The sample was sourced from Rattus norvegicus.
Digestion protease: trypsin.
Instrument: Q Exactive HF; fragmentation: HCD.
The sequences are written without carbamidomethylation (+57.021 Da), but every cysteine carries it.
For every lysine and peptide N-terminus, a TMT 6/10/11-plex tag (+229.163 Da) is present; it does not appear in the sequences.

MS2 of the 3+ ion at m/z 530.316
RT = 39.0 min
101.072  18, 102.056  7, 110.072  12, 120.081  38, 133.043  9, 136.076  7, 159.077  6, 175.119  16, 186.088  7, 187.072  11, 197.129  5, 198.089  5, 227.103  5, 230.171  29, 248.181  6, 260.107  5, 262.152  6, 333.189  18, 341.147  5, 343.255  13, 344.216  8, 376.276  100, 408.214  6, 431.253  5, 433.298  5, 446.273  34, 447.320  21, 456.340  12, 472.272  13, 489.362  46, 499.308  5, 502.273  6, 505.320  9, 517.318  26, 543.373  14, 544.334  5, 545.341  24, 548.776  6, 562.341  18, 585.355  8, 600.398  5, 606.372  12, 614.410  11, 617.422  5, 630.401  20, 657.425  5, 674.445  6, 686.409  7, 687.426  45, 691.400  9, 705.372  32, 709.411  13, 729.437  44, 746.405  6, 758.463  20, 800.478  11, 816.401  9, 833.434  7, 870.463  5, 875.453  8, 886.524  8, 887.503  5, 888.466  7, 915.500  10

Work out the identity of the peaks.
{"y1 +K": 376.276, "y2 +I": 489.362, "y3 +Q": 617.422, "y4 +G": 674.445, "b1 +L": 343.255, "b2 +L": 456.340, "b3 +S": 543.373, "b4 +A": 614.410, "b5 +D": 729.437, "b6 +A": 800.478, "b7 +D": 915.500, "y3-NH3": 600.398, "a7": 887.503, "immonium Q": 101.072, "tag ion": 230.171}

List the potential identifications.
  LLSADADGQIK (99%)

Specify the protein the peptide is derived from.
Mediator of RNA polymerase II transcription subunit 16 (Med16, A6K8V2), residues 121 to 131.

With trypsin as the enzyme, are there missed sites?
No, none.